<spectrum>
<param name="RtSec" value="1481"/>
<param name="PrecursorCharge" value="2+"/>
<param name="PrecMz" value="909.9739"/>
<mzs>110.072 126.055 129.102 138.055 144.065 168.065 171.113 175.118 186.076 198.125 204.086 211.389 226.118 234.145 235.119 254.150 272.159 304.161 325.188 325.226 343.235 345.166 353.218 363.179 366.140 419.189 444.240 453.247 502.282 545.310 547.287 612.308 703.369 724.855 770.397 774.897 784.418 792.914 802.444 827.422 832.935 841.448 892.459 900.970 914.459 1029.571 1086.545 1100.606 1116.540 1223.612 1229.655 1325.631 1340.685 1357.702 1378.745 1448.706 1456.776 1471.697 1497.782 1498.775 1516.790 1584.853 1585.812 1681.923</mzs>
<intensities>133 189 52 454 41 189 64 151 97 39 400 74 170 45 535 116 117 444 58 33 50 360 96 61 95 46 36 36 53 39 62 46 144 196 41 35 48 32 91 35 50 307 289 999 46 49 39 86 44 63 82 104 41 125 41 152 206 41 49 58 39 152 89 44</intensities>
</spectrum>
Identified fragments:
y1 +R	175.118
y2 +E	304.161
y3 +D	419.189
y4 +K	547.287
y6 +GV	703.369
y7 +V	802.444
y9 +QV	1029.571
y10 +A	1100.606
y11 +E	1229.655
y12 +Q	1357.702
y13 +V	1456.776
y14 +Q	1584.853
y14^2+	792.914
y15^2+ +P	841.448
b2 +HP	235.119
b3 +Q	363.179
y7-H2O	784.418
y12-NH3	1340.685
y15-NH3^2+	832.935
b3-H2O	345.166
b4-H2O	444.240
b14-H2O	1497.782
b14-NH3	1498.775
precursor-H2O^2+	900.970
int. PQ-CO	198.125
int. PQ	226.118
int. PQV	325.188
int. PQVQ	453.247
imm(H)	110.072
Candidates:
* HPQVQEAQVVGVKDER | 0.99
Molecular formula: C77H127N25O26 | Error: -2.8 ppm | Matched intensity: 57% | Backbone bonds with an ion: 13 of 15 | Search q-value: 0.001 | Protein: Medium-chain acyl-CoA ligase ACSF2, mitochondrial (Acsf2, Q8VCW8) | Neutral mass: 1817.933 Da | Order taken from the database: Q8-V9, G11-V12

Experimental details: Sampled organism(s): Mus musculus. Adenoviral human CHCHD2 overexpression in primary mouse hepatocytes; lysate precleared with protein A/G agarose, immunoprecipitated with anti-CHCHD2 or rabbit IgG, eluted in SDS loading buffer at 95°C; LC-MS/MS on Q Exactive HF. Sample details: material: primary hepatocytes; genotype: overexpression of human CHCHD2 (adenovirus); extract: co-immunoprecipitation eluate. The protease used was trypsin. MS used: Q Exactive HF.